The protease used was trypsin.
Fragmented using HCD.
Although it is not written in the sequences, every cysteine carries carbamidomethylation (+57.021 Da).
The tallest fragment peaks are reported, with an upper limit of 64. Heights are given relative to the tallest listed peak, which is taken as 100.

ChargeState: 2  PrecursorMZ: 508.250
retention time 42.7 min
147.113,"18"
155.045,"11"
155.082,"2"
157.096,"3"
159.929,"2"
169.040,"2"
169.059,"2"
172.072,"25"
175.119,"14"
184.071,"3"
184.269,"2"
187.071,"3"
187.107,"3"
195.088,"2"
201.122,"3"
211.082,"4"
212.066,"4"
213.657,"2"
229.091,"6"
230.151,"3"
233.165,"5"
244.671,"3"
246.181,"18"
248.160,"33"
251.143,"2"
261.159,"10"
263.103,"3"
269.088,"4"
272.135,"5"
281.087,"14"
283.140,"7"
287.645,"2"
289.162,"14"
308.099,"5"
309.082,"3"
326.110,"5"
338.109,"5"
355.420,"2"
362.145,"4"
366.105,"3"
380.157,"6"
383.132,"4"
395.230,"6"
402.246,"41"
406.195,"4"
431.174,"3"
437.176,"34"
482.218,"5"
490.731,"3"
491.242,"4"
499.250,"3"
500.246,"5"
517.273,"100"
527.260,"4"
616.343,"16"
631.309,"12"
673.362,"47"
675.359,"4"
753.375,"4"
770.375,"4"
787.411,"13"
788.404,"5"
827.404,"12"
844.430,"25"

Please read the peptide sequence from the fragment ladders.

Precursor m/z = 508.250, charge = 2+, neutral mass = 1014.485 Da.

The y-ion series, read from the C-terminus, with a start of 19.018 (water plus a proton):
y1 175.119: +156.101 = R
y2 289.162: +114.043 = N
y3 402.246: +113.084 = L/I
y4 517.273: +115.027 = D
y5 616.343: +99.070 = V
y6 673.362: +57.019 = G
y7 787.411: +114.049 = N
y8 844.430: +57.019 = G
What is left from the last y ion to MH+: 171.06 = a gap that could be G + N

Stepping through the b ions from the N-terminus, beginning from a proton (1.007):
b2 172.072: +171.065 = a gap that could be G + N
b3 229.091: +57.019 = G

That gives {171.065}GNGVDLNR; these steps do not settle the rest. Leu and Ile weigh the same, so both are written L.

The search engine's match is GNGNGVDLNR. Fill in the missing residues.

GN weighs 171.064, for the gap of 171.065.
Peptide mass: 1014.484 Da (calculated).

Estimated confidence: firm, 99%
Marked peaks:
  155.05 b2-NH3
  157.10 int(GV)
  172.07 b2
  175.12 y1
  211.08 b3-H2O
  212.07 b3-NH3
  229.09 b3
  272.14 y2-NH3
  289.16 y2
  326.11 b4-NH3
  383.13 b5-NH3
  402.25 y3
  500.25 y4-NH3
  517.27 y4
  616.34 y5
  673.36 y6
  770.38 y7-NH3
  787.41 y7
  827.40 y8-NH3
  844.43 y8